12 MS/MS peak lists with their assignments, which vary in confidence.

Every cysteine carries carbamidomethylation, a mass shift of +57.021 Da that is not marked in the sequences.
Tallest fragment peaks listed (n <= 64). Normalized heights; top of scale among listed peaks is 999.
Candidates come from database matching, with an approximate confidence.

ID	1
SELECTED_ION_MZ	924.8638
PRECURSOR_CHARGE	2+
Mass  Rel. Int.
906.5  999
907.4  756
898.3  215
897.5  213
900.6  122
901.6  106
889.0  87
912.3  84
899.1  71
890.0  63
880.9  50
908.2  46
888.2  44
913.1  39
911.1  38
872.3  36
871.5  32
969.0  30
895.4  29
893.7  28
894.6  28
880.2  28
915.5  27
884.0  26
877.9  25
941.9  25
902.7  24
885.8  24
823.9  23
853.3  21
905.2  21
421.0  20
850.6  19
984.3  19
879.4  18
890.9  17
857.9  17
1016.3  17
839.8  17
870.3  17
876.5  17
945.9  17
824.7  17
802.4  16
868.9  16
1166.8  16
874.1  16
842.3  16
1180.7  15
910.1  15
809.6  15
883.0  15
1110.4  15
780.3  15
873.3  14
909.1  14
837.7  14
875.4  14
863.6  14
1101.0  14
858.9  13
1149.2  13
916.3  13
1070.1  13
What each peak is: none
Rank 1: unassigned

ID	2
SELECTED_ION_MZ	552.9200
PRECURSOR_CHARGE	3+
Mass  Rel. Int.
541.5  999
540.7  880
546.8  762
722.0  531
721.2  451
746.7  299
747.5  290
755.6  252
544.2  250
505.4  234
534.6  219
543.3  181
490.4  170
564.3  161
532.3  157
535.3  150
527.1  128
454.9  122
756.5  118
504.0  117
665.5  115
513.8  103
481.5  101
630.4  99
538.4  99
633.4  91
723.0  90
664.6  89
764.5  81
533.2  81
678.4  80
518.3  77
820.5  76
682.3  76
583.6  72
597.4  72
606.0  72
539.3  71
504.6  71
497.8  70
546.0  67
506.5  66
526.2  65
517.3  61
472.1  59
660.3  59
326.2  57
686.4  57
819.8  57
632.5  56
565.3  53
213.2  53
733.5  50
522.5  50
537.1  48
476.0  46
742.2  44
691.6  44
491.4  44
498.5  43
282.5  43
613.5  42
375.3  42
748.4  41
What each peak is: b11(2+) (454.9) | precursor-H2O(3+) (546.8) | y6-H2O (660.3) | y6 (678.4) | y8 (820.5)
Rank 1: TFGSSAGAGTAAASDTER
Match confidence: weak, 60%
Other possibilities: something else (weak, 40%)

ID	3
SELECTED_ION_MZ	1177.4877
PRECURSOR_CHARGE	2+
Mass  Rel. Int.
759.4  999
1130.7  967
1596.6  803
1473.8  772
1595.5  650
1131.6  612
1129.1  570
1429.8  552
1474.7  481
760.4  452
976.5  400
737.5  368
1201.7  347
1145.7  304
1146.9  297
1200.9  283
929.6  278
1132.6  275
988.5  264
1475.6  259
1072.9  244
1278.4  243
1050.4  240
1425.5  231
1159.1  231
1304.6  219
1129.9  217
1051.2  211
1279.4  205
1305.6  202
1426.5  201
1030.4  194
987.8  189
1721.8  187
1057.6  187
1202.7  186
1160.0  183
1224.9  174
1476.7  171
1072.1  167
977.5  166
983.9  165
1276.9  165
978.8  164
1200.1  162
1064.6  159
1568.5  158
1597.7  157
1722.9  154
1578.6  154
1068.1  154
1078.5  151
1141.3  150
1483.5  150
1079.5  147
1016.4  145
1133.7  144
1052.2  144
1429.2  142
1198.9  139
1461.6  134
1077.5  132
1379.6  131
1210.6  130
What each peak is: y6 (759.4) | y6 M+1 (760.4) | y8 (929.6) | b18(2+) (976.5) | b9 (1050.4) | y10 (1057.6) | y12 (1304.6) | y12 M+1 (1305.6) | b13 (1425.5) | b13 M+1 (1426.5) | b15 (1595.5) | b15 M+1 (1596.6) | y16 (1721.8) | y16 M+1 (1722.9)
Rank 1: GYCHDTCGVCSGAGLPCVDLR
Match confidence: moderate, 75%
Other possibilities: something else (very weak, 25%)

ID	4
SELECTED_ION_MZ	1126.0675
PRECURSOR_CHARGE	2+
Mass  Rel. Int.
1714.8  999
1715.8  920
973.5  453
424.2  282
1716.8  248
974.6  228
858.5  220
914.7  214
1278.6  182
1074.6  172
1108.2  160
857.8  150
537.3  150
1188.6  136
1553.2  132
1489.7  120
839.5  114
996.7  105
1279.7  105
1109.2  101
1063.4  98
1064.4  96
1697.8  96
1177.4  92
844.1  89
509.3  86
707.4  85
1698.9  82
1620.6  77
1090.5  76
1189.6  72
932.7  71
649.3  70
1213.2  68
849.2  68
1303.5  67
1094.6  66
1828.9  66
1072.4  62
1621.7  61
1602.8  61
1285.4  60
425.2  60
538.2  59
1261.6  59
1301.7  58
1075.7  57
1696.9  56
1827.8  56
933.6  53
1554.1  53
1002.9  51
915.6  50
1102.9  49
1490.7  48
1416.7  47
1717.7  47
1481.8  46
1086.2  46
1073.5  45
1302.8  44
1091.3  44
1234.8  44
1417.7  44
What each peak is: b3 (424.2) | b3 M+1 (425.2) | a4 (509.3) | b4 (537.3) | b4 M+1 (538.2) | y6 (649.3) | y17(2+) (857.8) | y18(2+) (914.7) | y10 (973.5) | y10 M+1 (974.6) | b9 (1063.4) | y11 (1074.6) | y11 M+1 (1075.7) | y12 (1188.6) | y12 M+1 (1189.6) | b11-NH3 (1261.6) | b11 (1278.6) | b11 M+1 (1279.7) | y13 (1301.7) | y13 M+1 (1302.8) | y14 (1416.7) | y14 M+1 (1417.7) | b14 (1489.7) | b14 M+1 (1490.7) | b15 (1602.8) | y17-H2O (1696.9) | y17-NH3 (1697.8) | y17-NH3 M+1 (1698.9) | y17 (1714.8) | y17 M+1 (1715.8) | y18 (1827.8) | y18 M+1 (1828.9)
Rank 1: M(+15.99)LYIPSNDLNTPGGISSTLNK
Match confidence: strong, 90%

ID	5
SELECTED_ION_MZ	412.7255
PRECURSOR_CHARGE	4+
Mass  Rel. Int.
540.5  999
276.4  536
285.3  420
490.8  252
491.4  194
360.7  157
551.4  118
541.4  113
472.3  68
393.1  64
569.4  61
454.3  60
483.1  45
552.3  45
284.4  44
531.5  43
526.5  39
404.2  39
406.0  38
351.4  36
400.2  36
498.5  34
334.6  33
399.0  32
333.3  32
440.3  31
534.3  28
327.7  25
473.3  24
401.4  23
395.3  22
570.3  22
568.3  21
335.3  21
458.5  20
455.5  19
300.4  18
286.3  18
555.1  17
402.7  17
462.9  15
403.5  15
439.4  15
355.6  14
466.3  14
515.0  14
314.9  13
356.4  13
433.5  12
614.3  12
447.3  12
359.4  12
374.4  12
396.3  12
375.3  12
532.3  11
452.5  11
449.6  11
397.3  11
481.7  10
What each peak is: y5(2+) (285.3) | b9(3+) (360.7) | y4 (472.3) | y4 M+1 (473.3) | b8(2+) (490.8) | b9(2+) (540.5) | y5-H2O (551.4) | y5 (569.4) | y5 M+1 (570.3)
Rank 1: SHQLKQEEVPPTVR
Match confidence: very strong, 98%

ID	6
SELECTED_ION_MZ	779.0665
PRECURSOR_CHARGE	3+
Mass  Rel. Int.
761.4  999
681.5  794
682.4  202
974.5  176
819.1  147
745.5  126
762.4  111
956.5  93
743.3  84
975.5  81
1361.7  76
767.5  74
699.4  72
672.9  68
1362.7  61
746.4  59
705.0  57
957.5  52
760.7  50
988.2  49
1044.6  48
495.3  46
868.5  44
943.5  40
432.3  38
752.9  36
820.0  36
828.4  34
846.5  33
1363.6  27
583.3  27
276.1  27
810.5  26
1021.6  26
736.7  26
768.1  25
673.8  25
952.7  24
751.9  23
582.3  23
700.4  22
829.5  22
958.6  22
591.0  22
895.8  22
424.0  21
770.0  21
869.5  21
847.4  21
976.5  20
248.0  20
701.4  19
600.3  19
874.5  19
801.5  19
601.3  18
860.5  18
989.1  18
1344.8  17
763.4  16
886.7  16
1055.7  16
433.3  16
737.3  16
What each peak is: y4 (432.3) | b6-H2O (582.3) | b6-NH3 (583.3) | b6 (600.3) | y12(2+) (681.5) | b7 (699.4) | b7 M+1 (700.4) | y7-H2O (743.3) | y13(2+) (745.5) | y7 (761.4) | y7 M+1 (762.4) | y14(2+) (819.1) | b8-H2O (828.4) | b8 (846.5) | b8 M+1 (847.4) | y15(2+) (868.5) | y8 (874.5) | b17-H2O(2+) (943.5) | b9-H2O (956.5) | b9 (974.5) | b9 M+1 (975.5) | b18(2+) (988.2) | y9 (1021.6) | b19(2+) (1044.6) | y12 (1361.7) | y12 M+1 (1362.7)
Rank 1: QVSVDAVFQPNEM(+15.99)IDTIAITK
Match confidence: strong, 90%

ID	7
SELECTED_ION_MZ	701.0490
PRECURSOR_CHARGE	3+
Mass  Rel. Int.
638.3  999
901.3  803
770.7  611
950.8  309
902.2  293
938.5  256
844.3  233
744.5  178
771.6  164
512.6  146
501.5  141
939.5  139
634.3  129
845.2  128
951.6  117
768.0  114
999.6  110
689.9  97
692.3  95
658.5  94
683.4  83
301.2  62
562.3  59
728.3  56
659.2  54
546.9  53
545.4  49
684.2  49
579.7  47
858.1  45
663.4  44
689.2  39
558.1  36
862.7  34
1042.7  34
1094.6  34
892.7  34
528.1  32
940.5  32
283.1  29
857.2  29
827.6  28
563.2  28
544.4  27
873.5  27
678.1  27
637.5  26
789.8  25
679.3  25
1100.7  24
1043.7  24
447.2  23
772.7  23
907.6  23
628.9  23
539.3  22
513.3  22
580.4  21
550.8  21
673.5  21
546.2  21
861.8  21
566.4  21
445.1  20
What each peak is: b3-H2O (283.1) | b3 (301.2) | y10(2+) (501.5) | y11(2+) (558.1) | b5 (562.3) | b5 M+1 (563.2) | y18(3+) (634.3) | y15(2+) (770.7) | y16(2+) (844.3) | y17(2+) (901.3) | y18(2+) (950.8) | b10 (1100.7)
Rank 1: NSVNFPQTVLPPKPGHVGGR
Match confidence: strong, 90%

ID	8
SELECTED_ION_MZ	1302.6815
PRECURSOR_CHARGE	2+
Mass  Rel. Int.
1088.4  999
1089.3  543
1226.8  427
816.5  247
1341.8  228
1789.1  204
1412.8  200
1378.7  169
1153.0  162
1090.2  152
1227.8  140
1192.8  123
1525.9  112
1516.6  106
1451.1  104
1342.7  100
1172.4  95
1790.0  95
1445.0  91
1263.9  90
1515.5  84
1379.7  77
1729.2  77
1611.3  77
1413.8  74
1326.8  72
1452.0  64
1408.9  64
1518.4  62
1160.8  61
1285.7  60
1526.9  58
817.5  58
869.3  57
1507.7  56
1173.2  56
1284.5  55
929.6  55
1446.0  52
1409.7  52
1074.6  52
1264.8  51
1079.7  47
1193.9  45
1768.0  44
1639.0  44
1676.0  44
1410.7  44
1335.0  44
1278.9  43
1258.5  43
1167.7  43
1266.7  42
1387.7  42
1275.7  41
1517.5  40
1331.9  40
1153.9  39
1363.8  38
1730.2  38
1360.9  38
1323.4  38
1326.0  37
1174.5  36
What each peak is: y8 (816.5) | y8 M+1 (817.5) | y9 (929.6) | b11 (1079.7) | y22(2+) (1167.7) | b12 (1192.8) | b12 M+1 (1193.9) | y12 (1226.8) | y12 M+1 (1227.8) | b13 (1263.9) | b13 M+1 (1264.8) | y13 (1341.8) | y13 M+1 (1342.7) | b14-H2O (1360.9) | b14 (1378.7) | b14 M+1 (1379.7) | y14 (1412.8) | y14 M+1 (1413.8) | y15 (1525.9) | y15 M+1 (1526.9) | y16 (1639.0) | b17 (1676.0) | y17 (1768.0) | b18 (1789.1) | b18 M+1 (1790.0)
Rank 1: GAAAPLDLQELLADPEALPGAMELAK
Match confidence: strong, 90%

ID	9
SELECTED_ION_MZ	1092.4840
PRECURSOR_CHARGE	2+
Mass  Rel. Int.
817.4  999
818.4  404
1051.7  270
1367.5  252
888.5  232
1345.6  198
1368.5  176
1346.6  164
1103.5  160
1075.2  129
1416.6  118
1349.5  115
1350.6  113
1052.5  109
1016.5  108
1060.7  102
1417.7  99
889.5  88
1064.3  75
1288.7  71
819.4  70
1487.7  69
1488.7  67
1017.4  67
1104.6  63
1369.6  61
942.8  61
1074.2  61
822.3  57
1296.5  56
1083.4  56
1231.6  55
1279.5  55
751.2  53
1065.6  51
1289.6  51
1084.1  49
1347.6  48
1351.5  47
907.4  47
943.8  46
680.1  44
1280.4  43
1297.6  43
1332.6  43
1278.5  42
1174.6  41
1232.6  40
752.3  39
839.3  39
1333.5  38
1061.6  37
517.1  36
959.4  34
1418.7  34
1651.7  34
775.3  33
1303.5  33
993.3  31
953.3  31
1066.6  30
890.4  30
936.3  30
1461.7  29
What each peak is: b4-NH3 (517.1) | b5-NH3 (680.1) | b6-NH3 (751.2) | y9 (817.4) | y9 M+1 (818.4) | b7-NH3 (822.3) | b7 (839.3) | y10 (888.5) | y10 M+1 (889.5) | b9-NH3 (936.3) | b9 (953.3) | y11 (959.4) | b10-NH3 (993.3) | y12 (1016.5) | y12 M+1 (1017.4) | b11-NH3 (1064.3) | y13 (1103.5) | y13 M+1 (1104.6) | y14 (1174.6) | y15 (1231.6) | y15 M+1 (1232.6) | b14-H2O (1278.5) | b14-NH3 (1279.5) | b14-NH3 M+1 (1280.4) | y16 (1288.7) | y16 M+1 (1289.6) | b14 (1296.5) | b14 M+1 (1297.6) | y17 (1345.6) | y17 M+1 (1346.6) | b15-H2O (1349.5) | b15-H2O M+1 (1350.6) | b15 (1367.5) | b15 M+1 (1368.5) | y18 (1416.6) | y18 M+1 (1417.7) | y19 (1487.7) | y19 M+1 (1488.7)
Rank 1: QM(+15.99)EEYAAGGGASGAAPGSSSGGLR
Match confidence: very strong, 99%

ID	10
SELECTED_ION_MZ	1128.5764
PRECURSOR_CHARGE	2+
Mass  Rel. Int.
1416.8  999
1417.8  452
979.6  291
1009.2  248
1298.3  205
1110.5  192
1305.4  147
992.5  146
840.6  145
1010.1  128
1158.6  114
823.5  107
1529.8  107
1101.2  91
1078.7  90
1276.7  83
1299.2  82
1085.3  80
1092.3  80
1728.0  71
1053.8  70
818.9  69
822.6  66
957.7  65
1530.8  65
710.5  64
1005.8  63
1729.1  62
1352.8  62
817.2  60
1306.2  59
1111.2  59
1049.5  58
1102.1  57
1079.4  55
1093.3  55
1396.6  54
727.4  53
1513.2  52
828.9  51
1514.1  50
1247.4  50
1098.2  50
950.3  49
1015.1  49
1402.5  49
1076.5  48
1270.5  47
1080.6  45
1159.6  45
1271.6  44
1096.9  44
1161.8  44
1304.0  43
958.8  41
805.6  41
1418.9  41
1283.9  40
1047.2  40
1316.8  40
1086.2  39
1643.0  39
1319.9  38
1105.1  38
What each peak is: b7-NH3 (710.5) | b8-H2O (822.6) | b8-NH3 (823.5) | b8 (840.6) | y18(2+) (979.6) | y19(2+) (1015.1) | y10 (1078.7) | b11-NH3 (1161.8) | y13 (1416.8) | y13 M+1 (1417.8) | y14 (1529.8) | y14 M+1 (1530.8) | y15 (1643.0)
Rank 1: NIASLDLLPQLM(+15.99)EGDASVEPK
Match confidence: strong, 90%

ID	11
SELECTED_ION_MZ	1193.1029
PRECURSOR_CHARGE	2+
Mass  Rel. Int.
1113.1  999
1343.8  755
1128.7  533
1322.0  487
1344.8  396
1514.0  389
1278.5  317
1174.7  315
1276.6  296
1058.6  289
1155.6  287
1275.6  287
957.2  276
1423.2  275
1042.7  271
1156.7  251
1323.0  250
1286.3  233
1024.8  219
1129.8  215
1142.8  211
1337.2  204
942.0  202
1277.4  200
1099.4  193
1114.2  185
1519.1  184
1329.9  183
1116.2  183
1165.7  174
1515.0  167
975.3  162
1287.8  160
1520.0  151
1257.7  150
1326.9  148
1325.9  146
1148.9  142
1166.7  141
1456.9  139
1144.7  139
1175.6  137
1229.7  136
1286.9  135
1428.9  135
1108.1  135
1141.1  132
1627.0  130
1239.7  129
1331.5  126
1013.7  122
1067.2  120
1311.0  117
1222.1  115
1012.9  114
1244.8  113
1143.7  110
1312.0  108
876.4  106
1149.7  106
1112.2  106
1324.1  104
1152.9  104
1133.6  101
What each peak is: b11 (1042.7) | y11 (1128.7) | y11 M+1 (1129.8) | y12 (1229.7) | b14-H2O (1239.7) | b14 (1257.7) | y13 (1286.9) | y14 (1343.8) | y14 M+1 (1344.8) | y15 (1456.9) | y16 (1514.0) | y16 M+1 (1515.0) | y17 (1627.0)
Rank 1: AGGPVDMMLGIGGTPEGVIAACALK
Match confidence: strong, 90%

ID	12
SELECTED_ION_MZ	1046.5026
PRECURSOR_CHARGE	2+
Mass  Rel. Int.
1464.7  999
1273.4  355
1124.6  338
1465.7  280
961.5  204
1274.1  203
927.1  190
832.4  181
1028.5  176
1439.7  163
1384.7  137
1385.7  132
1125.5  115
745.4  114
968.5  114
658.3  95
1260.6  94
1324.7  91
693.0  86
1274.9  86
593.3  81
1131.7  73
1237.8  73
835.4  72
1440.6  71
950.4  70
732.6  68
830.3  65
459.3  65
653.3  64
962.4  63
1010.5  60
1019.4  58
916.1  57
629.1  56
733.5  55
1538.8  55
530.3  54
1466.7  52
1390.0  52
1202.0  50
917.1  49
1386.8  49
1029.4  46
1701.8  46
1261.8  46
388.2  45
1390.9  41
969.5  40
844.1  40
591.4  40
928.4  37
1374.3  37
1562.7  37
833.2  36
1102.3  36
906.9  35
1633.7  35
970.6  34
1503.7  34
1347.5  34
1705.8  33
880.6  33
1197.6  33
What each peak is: y4 (388.2) | y5 (459.3) | y6 (530.3) | b5 (653.3) | y8 (658.3) | y9 (745.4) | y10 (832.4) | y10 M+1 (833.2) | b8-H2O (950.4) | y11 (961.5) | y11 M+1 (962.4) | b8 (968.5) | b8 M+1 (969.5) | y12 (1124.6) | y12 M+1 (1125.5) | b9 (1131.7) | y13 (1237.8) | b10 (1260.6) | y14 (1324.7) | b11 (1347.5) | y15 (1439.7) | y15 M+1 (1440.6) | y16 (1538.8) | b14 (1562.7) | b15 (1633.7) | y17 (1701.8)
Rank 1: YVQYVDSLYESSGAAAAAAR
Match confidence: very strong, 99%

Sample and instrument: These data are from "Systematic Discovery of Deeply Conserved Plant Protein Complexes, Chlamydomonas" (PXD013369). The sample was taken from Chlamydomonas reinhardtii. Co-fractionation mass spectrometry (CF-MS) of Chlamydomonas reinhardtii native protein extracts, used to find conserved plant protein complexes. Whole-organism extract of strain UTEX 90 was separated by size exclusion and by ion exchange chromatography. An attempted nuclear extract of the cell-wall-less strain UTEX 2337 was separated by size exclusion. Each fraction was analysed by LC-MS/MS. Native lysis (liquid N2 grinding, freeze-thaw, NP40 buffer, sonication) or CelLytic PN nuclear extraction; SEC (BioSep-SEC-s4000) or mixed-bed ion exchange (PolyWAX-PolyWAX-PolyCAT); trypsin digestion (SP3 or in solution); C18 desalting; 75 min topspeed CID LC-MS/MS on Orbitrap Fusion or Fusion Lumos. Digestion protease: trypsin. The fragment scans are low resolution (about ±0.5 m/z).